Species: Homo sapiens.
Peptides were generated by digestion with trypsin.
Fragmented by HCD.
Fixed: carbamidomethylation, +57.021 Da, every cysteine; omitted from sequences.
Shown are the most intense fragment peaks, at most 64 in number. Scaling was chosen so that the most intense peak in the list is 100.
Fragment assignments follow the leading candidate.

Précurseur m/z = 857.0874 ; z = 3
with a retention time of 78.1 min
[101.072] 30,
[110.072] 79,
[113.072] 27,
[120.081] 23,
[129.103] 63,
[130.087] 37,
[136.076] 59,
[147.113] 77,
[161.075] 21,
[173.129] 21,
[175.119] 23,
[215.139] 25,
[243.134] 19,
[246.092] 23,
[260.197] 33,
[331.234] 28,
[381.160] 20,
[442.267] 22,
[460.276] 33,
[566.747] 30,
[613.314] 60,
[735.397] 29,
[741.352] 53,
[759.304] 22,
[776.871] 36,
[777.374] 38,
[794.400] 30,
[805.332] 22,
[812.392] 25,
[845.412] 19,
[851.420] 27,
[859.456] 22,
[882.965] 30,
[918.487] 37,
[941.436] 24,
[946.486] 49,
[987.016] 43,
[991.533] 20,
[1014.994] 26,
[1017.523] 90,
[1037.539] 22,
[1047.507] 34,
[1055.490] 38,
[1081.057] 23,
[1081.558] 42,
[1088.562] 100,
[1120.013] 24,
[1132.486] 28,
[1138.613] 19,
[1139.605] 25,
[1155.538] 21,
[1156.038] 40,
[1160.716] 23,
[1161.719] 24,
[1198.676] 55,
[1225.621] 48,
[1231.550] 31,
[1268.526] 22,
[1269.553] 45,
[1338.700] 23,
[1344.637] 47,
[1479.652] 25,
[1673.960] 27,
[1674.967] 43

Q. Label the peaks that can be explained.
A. 147.113 -> y1 +K | 260.197 -> y2 +L | 331.234 -> y3 +A | 460.276 -> y4 +E | 859.456 -> y8 | 946.486 -> y9 +S | 1017.523 -> y10 +A | 1088.562 -> y11 +A | 1225.621 -> y12 +H | 613.314 -> y12 2+ | 1338.700 -> y13 +L | 882.965 -> y17 2+ | 918.487 -> y18 2+ +A | 987.016 -> y19 2+ +H | 1037.539 -> y20 2+ +T | 1081.057 -> y21 2+ +S | 794.400 -> y23 3+ +GY | 246.092 -> b3 +GMG | 805.332 -> b8 | 1132.486 -> b11 +AQQ | 566.747 -> b11 2+ | 1231.550 -> b12 +V | 1344.637 -> b13 +L | 741.352 -> b14 2+ +H | 776.871 -> b15 2+ +A | 812.392 -> b16 2+ +A | 941.436 -> b19 2+ +SGN | 1055.490 -> b21 2+ +LD | 1120.013 -> b22 2+ +E | 1155.538 -> b23 2+ +A | 129.103 -> y1-H2O | 130.087 -> y1-NH3 | 442.267 -> y4-H2O | 161.075 -> a2 | 851.420 -> prec-NH3 3+ | 101.072 -> Imm-Q | 110.072 -> Imm-H | 136.076 -> Imm-Y | 777.374 -> b15 2+ isotope | 1081.558 -> y21 2+ isotope | 1156.038 -> b23 2+ isotope

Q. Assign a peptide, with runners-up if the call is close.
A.
#1 GMGYSTHAAQQVLHAASGNLDEALK - confident